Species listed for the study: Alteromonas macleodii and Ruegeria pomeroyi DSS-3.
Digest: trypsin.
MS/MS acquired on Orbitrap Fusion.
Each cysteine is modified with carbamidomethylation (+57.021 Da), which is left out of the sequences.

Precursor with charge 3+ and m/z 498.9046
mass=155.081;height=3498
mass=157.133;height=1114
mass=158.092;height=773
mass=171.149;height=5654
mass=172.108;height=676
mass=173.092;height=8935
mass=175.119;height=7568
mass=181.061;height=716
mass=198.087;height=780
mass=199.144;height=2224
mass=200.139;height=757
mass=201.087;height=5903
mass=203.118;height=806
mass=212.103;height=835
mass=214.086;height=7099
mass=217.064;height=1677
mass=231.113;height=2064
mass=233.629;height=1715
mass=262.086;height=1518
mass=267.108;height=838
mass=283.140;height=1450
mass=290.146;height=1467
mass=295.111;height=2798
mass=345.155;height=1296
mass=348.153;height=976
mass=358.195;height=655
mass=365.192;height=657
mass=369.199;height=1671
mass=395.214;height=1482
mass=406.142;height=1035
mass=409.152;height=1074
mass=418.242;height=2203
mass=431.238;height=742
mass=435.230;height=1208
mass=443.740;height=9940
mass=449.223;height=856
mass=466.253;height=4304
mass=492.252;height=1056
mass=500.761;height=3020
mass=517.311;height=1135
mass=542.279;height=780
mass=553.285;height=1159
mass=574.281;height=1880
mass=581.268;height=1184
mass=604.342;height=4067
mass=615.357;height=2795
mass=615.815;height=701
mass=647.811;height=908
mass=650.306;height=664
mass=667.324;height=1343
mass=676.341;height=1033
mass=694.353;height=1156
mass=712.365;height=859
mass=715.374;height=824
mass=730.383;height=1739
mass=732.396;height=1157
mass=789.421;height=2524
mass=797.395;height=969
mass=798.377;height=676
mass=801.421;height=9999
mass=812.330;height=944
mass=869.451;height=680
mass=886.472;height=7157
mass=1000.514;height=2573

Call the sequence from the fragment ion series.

Precursor at m/z 498.9046 and 3+, hence neutral mass 1493.692 Da.

In the y series, reading runs from the C-terminus and begins at water plus a proton (19.018):
y1 175.119: +156.101 = R
y2 290.146: +115.027 = D
y3 418.242: +128.096 = K
y4 517.311: +99.069 = V
y5 604.342: +87.031 = S
y6 732.396: +128.054 = Q
y7 789.421: +57.025 = G
y8 886.472: +97.051 = P
y9 1000.514: +114.042 = N
Mass difference, last y ion to MH+: 494.19 = an unresolved gap

We read the b series from the N-terminus, starting from a proton (1.007):
b2 201.087: +200.080 = possibly A + E
b3 348.153: +147.066 = F

The complement of y 1000.514 lies 147.04 from b 348.153: M(+15.99)

From these steps alone: [200.080 Da]FM[Oxidation]NPGQSVKDR.

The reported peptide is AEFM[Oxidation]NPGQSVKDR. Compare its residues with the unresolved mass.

200.080: AE, 200.080 by calculation
Calculated mass 1493.693 Da; observed 1493.692 Da.

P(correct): 99%
Marked peaks:
155.081	internal-PG
158.092	y(1)-NH3
173.092	a(2)
175.119	y(1)
201.087	b(2)
212.103	internal-NP
262.086	internal-M[Oxidation]N
283.140	internal-PGQ
290.146	y(2)
295.111	internal-FM[Oxidation]
348.153	b(3)
395.214	y(7)^2+
409.152	internal-FM[Oxidation]N
418.242	y(3)
435.230	y(8)-NH3^2+
443.740	y(8)^2+
492.252	y(9)-NH3^2+
500.761	y(9)^2+
517.311	y(4)
542.279	y(10)-CH4SO^2+
574.281	y(10)^2+
604.342	y(5)
615.815	y(11)-CH4SO^2+
647.811	y(11)^2+
715.374	y(6)-NH3
732.396	y(6)
789.421	y(7)
869.451	y(8)-NH3
886.472	y(8)
1000.514	y(9)